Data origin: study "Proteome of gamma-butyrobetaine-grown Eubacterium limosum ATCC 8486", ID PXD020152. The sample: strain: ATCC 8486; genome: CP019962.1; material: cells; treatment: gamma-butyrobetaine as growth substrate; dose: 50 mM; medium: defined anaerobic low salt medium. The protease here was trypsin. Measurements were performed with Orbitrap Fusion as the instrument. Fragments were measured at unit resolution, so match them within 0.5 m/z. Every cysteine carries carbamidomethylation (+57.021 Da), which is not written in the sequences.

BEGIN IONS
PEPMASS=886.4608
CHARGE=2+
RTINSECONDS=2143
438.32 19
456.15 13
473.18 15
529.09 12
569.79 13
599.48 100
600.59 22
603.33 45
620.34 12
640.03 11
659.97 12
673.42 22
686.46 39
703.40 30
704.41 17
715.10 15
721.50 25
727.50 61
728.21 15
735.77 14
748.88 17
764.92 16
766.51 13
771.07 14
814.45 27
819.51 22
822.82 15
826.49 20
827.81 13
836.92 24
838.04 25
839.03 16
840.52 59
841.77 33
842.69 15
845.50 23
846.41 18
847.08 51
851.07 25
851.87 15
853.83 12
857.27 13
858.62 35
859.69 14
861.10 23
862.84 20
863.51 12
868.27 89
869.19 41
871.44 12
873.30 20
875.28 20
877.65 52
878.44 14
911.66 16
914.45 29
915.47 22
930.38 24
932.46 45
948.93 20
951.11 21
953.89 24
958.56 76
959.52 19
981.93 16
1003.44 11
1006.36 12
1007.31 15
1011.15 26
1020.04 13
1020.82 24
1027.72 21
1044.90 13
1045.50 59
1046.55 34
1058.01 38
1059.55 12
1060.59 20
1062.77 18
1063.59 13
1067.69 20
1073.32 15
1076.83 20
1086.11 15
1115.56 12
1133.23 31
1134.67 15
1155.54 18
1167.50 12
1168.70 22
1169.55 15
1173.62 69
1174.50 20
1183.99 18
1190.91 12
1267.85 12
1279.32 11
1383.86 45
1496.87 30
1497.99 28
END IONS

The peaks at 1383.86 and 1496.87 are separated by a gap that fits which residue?
The spacing of 113.01 matches leucine or isoleucine (L/I), whose residue mass is 113.08.

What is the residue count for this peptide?
Length: 15 residues.

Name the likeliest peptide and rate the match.
DMEEVNTLLQPIIEK
Assignment confidence: 0.99

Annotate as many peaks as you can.
599.48 y5
727.50 y6
840.52 y7
1168.70 y10
1267.85 y11
932.46 b8
1045.50 b9
1173.62 b10
1383.86 b12
1496.87 b13
914.45 b8-H2O
877.65 precursor-H2O++
600.59 y5 isotope
1046.55 b9 isotope
1169.55 y10 isotope
1174.50 b10 isotope
1497.99 b13 isotope